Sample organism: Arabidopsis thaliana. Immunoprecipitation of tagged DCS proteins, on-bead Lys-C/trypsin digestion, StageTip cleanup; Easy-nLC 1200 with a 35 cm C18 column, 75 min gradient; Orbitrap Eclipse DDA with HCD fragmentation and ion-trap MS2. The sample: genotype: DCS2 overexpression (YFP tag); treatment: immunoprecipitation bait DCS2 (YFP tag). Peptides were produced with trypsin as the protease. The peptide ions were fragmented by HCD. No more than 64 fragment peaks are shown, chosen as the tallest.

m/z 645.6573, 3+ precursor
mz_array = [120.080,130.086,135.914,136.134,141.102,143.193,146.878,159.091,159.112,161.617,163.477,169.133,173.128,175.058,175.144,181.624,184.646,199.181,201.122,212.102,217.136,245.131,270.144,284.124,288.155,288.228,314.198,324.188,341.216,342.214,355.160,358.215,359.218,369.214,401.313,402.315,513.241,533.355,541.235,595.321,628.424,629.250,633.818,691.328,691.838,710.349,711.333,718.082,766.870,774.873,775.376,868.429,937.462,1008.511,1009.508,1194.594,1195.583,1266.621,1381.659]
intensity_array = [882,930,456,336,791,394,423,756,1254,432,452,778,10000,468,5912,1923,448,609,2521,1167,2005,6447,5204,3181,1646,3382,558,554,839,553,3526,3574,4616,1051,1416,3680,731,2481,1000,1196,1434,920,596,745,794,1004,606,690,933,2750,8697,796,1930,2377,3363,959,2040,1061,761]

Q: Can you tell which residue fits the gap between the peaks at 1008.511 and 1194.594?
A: The spacing comes out at 186.083. That corresponds to tryptophan (W), residue mass 186.079.

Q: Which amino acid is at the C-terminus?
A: K = lysine.

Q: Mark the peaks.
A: 130.086 = y1-NH3; 159.091 = imm W; 173.128 = a2; 201.122 = b2; 270.144 = b3-H2O; 284.124 = int. PAD; 288.155 = b3; 355.160 = int. PADA; 369.214 = b4-H2O; 595.321 = y4; 710.349 = y5; 774.873 = y13++; 937.462 = y7; 1008.511 = y8; 1194.594 = y9

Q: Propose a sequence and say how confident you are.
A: SLSVPADAWANLDEYRK, 99%

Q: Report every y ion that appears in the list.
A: y4, y5, y7, y8, y9 and y13.

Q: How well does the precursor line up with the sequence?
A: Calculated m/z: 645.6584; error: -1.7 ppm.

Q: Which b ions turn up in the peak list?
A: b2 and b3.